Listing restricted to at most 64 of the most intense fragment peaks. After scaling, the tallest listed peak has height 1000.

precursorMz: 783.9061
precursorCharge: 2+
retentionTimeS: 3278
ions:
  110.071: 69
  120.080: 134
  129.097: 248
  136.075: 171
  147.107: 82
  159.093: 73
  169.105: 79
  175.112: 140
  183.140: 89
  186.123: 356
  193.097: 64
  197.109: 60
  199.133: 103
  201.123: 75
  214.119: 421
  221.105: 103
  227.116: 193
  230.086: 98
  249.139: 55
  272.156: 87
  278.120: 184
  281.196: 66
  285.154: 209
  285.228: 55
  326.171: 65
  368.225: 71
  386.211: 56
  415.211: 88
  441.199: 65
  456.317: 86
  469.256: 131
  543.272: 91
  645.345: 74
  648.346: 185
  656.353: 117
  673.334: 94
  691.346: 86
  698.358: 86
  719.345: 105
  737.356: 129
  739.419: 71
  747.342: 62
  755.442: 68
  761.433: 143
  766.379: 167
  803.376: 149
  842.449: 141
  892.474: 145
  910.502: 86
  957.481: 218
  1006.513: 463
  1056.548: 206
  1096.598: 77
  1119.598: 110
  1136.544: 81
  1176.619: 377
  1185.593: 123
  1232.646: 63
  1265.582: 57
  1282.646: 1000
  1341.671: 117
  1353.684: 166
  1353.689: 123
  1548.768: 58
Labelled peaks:
* 415.211 = y3+
* 543.272 = y4+
* 656.353 = y5+
* 842.449 = y7+
* 957.481 = y8+
* 1056.548 = y9+
* 1185.593 = y10+
* 1282.646 = y11+
* 1353.684 = y12+
* 214.119 = b2+
* 285.154 = b3+
* 1006.513 = b10-H2O+
* 186.123 = a2+
* 326.171 = internal-PEV
* 441.199 = internal-PEVD
* 110.071 = imm. H
Sequence: NVAPEVDSVLQHMK
P(correct): 90%
Mods: none; Molecular formula: C67H111N19O22S; Monoisotopic mass: 1565.7872 Da; Intensity explained: 42%; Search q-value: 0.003; Measured neutral mass: 1565.798 Da; Termini: one end was not made by the enzyme; Residues whose order the peaks leave open: N1-V2, S8-V9, H12-K14

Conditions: The protease used was trypsin.